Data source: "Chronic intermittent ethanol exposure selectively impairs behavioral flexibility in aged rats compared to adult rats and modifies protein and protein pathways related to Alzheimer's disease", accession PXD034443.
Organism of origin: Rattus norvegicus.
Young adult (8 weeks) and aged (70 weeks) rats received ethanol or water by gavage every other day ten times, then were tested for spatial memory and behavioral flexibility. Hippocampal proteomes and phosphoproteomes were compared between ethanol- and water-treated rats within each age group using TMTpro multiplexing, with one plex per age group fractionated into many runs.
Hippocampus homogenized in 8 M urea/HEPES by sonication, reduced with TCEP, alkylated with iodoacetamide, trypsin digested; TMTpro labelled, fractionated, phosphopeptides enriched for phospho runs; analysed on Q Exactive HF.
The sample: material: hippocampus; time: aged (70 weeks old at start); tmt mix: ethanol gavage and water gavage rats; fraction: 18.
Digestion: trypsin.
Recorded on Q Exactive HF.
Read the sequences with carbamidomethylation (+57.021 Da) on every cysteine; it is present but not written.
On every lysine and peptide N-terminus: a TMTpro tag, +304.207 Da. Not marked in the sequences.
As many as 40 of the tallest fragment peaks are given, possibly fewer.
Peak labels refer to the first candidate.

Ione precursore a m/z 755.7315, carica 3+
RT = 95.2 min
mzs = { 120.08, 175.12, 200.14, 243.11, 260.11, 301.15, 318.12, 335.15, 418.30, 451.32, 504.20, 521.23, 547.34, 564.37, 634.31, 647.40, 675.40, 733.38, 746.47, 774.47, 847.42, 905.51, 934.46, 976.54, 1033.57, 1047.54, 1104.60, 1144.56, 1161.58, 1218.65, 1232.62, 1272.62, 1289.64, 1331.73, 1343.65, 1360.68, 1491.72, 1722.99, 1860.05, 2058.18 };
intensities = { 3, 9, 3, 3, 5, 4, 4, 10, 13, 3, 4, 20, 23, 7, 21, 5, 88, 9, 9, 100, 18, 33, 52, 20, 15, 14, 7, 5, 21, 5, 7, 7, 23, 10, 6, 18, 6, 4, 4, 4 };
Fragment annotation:
175.12	y1
335.15	y2
521.23	y3
634.31	y4
733.38	y5
847.42	y6
934.46	y7
1047.54	y8
1161.58	y9
1232.62	y10
1289.64	y11
1360.68	y12
1491.72	y13
418.30	b1
547.34	b2
675.40	b3
774.47	b4
905.51	b5
976.54	b6
1033.57	b7
1104.60	b8
1218.65	b9
1331.73	b10
318.12	y2-17
504.20	y3-17
1144.56	y9-17
1272.62	y11-17
1343.65	y12-17
647.40	a3
746.47	a4
243.11	internal GAN
260.11	internal MAG
301.15	internal SNV
Proposed sequence: LEQVMAGANLSNVLWCR
Match confidence: 0.99
Formula: C92[13C]7H162N26[15N]2O28S2
Theoretical neutral mass: 2264.1730 Da
Error: -0.2 ppm
Explained intensity: 95%
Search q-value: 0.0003
Protein's organism: Rattus norvegicus
Neutral mass: 2264.173 Da